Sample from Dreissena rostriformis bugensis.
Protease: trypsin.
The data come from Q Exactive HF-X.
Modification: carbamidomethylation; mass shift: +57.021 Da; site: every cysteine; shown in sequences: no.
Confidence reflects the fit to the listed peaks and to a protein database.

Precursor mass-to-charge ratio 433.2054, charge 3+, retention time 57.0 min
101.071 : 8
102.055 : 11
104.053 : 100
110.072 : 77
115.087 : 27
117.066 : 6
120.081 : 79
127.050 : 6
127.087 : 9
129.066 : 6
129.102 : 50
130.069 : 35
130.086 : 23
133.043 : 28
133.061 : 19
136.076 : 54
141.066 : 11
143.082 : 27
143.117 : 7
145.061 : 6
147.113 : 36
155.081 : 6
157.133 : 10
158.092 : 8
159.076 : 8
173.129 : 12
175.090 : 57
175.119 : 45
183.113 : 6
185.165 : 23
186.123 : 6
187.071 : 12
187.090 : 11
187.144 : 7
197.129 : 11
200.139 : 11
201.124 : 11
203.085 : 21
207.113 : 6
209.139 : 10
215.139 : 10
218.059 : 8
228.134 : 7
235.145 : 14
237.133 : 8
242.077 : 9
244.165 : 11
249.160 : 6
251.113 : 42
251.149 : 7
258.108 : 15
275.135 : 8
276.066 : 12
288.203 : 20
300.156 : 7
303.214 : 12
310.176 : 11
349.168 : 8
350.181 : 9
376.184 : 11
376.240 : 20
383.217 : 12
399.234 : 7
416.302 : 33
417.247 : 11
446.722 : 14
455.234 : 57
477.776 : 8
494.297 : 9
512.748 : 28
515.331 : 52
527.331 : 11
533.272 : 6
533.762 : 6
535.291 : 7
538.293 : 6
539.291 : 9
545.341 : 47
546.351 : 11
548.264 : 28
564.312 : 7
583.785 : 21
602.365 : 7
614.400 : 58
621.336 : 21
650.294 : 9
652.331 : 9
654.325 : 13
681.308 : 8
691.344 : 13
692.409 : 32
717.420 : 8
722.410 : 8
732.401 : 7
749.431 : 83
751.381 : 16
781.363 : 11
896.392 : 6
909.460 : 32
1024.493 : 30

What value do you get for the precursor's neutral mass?
Multiplying (m/z − 1.00728) by 3 gives a neutral mass of 1296.594 Da.

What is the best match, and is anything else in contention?
MAADCGFELRK [0.99]

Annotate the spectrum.
imm. M (104.053), y6 (749.431), imm. F (120.081), a2 (175.090), y7++ (455.234), y1-H2O (129.102), y4 (545.341), y1 (147.113), y3 (416.302), y5 (692.409), y7 (909.460), y8 (1024.493), imm. C(cam) (133.043), y8++ (512.748), y9++ (548.264), y1-NH3 (130.086), b2 (203.085), y10++ (583.785), internal AAD (258.108), y7-NH3++ (446.722), y2 (303.214), y3-NH3++ (200.139), imm. E (102.055), y4-H2O (527.331), y6-NH3 (732.401), internal ELR (399.234)

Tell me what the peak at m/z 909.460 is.
m/z 909.460: y7, the last 7 residues (CGFELRK), charge 1+.